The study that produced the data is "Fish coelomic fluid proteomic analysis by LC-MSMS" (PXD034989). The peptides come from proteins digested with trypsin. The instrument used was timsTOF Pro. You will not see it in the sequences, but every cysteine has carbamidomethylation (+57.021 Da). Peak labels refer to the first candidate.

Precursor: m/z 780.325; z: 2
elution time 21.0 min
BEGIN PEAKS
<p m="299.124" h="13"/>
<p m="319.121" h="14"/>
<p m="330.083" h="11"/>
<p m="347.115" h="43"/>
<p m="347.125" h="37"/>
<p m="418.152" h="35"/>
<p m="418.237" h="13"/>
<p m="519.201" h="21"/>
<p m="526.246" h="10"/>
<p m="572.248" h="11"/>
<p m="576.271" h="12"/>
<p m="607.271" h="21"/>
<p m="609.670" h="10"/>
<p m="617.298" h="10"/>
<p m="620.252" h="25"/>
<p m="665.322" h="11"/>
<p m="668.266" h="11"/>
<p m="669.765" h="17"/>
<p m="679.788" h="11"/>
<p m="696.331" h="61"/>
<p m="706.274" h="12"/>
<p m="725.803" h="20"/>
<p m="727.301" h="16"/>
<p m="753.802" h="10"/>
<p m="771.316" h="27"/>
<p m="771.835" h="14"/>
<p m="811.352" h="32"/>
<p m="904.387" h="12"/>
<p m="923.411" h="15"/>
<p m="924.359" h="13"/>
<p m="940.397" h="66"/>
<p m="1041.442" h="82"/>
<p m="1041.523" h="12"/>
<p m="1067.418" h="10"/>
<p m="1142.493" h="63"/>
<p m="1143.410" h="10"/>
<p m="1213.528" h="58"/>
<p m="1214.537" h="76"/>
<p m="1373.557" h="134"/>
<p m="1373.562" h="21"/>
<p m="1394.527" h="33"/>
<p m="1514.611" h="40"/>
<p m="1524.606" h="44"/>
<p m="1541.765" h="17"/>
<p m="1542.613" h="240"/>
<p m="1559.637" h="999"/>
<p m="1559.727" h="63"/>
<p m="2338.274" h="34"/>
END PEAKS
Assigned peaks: 418.237 = y3 +RDK, 696.331 = y5 +YD, 811.352 = y6 +D, 940.397 = y7 +E, 1041.442 = y8 +T, 1142.493 = y9 +T, 1213.528 = y10 +A, 607.271 = y10(2+), 1373.562 = y11 +C, 347.115 = b2 +WC, 418.152 = b3 +A, 519.201 = b4 +T, 620.252 = b5 +T, 319.121 = a2, 771.316 = precursor-H2O(2+), 1559.637 = precursor, 1214.537 = y10 13C
Best match: WCATTEDYDRDK
Assignment confidence: very strong
Bond coverage: 8 of 11 | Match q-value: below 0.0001 | Neutral mass: 1558.635 Da | Order not shown by the fragments: Y8-D9, R10-K12